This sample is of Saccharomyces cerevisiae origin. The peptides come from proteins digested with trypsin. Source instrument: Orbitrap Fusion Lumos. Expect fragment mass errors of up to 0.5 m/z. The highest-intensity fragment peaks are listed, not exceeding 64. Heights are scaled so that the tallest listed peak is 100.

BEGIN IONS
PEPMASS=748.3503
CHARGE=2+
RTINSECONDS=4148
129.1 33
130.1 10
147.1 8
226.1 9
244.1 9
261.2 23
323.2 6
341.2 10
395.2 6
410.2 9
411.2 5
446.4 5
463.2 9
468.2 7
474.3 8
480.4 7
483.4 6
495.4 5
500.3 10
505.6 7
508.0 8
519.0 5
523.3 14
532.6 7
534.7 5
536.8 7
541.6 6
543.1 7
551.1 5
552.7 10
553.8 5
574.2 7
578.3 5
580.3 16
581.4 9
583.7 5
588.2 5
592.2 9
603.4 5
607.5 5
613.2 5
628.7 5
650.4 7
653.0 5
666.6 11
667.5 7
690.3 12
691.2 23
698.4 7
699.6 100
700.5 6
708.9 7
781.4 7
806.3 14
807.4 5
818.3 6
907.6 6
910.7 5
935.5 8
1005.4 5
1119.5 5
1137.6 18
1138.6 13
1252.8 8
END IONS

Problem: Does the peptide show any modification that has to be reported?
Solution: Yes. Modification list: phosphorylation on S4.

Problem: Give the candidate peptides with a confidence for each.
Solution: RALS(ph)LGPEESDNK (0.99)

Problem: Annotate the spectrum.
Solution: 129.1 a(1), 147.1 y(1), 244.1 y(2)-NH3, 261.2 y(2), 323.2 b(3)-H2O, 341.2 b(3), 410.2 b(4)-H3PO4, 463.2 y(4), 468.2 b(9)-H3PO4++, 523.3 b(5)-H3PO4, 574.2 y(5)-H2O, 578.3 y(10)++, 580.3 b(6)-H3PO4, 592.2 y(5), 603.4 b(5)-H2O, 650.4 a(6), 699.6 parent-H3PO4++, 806.3 b(8)-H3PO4, 807.4 b(8)-H3PO4 isotope, 818.3 y(7), 935.5 b(9)-H3PO4, 1005.4 a(9), 1137.6 b(11)-H3PO4, 1138.6 b(11)-H3PO4 isotope

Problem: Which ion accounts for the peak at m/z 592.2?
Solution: Peak at m/z 592.2, assigned y(5): the last 5 residues (ESDNK), charge 1+.

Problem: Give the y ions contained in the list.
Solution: y1, y2, y4, y5, y7 and y10.

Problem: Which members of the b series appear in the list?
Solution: b3.

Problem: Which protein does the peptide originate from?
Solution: Uncharacterized protein JIP4 (JIP4, Q03361), residues 357 to 369.